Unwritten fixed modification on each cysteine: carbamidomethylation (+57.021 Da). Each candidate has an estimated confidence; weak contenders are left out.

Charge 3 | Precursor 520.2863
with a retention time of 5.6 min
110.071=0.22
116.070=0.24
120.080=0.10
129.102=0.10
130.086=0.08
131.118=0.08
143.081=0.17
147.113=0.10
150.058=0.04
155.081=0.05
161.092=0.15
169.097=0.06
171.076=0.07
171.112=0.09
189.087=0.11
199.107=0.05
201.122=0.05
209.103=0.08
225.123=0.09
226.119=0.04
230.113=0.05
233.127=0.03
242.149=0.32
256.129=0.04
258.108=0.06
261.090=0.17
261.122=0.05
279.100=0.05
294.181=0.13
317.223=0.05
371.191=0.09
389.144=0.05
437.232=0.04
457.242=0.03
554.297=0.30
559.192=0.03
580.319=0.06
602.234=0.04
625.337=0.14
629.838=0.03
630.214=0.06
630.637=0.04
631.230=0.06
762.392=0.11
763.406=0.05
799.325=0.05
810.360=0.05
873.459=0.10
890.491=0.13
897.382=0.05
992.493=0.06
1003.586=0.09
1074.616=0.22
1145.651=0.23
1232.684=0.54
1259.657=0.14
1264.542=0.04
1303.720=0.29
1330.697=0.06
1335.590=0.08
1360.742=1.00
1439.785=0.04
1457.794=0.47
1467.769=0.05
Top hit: TPGASAALPGRPGGPPR, probability 99%
Modified residues: none | Chemical formula: C67H111N23O20 | Mass error: -0.3 ppm | Intensity explained: 48% | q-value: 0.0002 | Precursor neutral mass: 1557.837 Da | Stretches of unproven order: P9-R11, P12-R17
Peaks accounted for: 143.081 is int. AA | 155.081 is int. PG | 171.112 is a2 | 199.107 is b2 | 226.119 is int. PGA | 230.113 is int. ASA | 256.129 is b3 | 580.319 is y6 | 873.459 is y9-NH3 | 890.491 is y9 | 1003.586 is y10 | 1074.616 is y11 | 1145.651 is y12 | 1232.684 is y13 | 1303.720 is y14 | 1360.742 is y15 | 1439.785 is y16-H2O | 1457.794 is y16

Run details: enzyme=trypsin. The experiment used Orbitrap Fusion Lumos as its mass spectrometer.